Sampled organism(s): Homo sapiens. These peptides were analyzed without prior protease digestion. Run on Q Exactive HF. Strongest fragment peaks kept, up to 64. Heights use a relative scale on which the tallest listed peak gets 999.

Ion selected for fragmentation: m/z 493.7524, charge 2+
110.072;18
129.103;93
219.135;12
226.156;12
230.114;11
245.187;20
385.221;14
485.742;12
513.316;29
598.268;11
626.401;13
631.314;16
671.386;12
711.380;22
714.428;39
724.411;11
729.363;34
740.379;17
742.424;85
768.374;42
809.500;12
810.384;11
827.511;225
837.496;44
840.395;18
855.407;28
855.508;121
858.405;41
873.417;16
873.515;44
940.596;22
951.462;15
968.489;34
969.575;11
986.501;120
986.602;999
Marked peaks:
986.50: prec
768.37: b6
858.41: y7
729.36: y6
855.41: b7
840.40: y7-H2O
110.07: imm H
740.38: a6
631.31: b5
219.14: y2
598.27: y5-H2O
Call: KELEMHSL, likely; or KEIEMHSI, long shot